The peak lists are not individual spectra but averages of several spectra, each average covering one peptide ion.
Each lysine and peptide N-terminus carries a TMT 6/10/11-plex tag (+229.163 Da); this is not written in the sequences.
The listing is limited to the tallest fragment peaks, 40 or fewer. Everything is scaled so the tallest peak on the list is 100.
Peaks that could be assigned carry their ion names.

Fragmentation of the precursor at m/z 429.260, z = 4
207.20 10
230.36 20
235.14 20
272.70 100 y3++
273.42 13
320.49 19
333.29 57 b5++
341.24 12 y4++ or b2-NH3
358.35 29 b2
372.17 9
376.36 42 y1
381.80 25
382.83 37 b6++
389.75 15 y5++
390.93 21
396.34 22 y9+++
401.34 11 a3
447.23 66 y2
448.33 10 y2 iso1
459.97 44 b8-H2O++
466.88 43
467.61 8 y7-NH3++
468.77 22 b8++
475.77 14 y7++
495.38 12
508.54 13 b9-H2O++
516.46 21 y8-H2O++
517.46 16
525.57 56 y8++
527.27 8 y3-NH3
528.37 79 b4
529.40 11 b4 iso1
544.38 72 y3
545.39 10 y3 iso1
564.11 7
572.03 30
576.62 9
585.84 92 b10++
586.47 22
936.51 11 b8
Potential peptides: {"GAAVHVATPHPAK": "99%"}
Chemical formula: C72[13C]8H130N20[15N]2O19
Monoisotopic mass: 1713.0092 Da
Bond coverage: 8 of 12
Residues the ladder does not order: G1-A2, A3-V4, A7-T8, P9-H10

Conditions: The sample was sourced from Zea mays. Fragment ions were generated by CID. Fragment tolerance: 0.5 m/z.